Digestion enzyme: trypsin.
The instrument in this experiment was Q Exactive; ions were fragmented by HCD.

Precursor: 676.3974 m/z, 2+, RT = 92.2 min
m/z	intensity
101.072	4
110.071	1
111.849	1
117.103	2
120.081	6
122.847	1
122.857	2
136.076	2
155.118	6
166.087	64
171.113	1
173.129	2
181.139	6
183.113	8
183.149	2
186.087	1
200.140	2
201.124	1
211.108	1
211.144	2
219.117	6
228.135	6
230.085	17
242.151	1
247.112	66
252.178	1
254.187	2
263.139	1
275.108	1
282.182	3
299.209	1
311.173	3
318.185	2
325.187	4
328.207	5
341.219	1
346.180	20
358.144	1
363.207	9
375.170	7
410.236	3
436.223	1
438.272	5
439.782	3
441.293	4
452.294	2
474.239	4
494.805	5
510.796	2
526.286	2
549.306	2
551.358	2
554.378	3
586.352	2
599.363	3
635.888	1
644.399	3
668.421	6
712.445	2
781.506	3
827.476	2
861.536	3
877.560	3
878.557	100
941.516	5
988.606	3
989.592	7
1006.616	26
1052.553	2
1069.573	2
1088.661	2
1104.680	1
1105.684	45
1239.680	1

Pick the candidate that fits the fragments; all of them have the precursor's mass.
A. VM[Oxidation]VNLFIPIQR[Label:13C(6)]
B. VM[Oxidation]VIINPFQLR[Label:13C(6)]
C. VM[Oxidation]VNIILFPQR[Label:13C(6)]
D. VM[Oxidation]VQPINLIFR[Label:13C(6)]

Answer: D

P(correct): 0.99
Fragment ions:
y1: 181.139
y2: 328.207
y3: 441.293
y4: 554.378
y5: 668.421
y6: 781.506
y7: 878.557
y7++: 439.782
y8: 1006.616
y9: 1105.684
b2: 247.112
b3: 346.180
b4: 474.239
y7-NH3: 861.536
y8-NH3: 989.592
y9-NH3: 1088.661
b2-CH4SO: 183.113
b3-CH4SO: 282.182
a2: 219.117
a3: 318.185
parent-CH4SO++: 644.399
internal-PI-CO: 183.149
internal-VQ-CO: 200.140
internal-PI: 211.144
internal-VQ: 228.135
internal-VQP: 325.187
internal-INL: 341.219
internal-M[Oxidation]VQ: 375.170
internal-VQPI: 438.272
internal-PINLI: 551.358
imm(Q): 101.072
imm(F): 120.081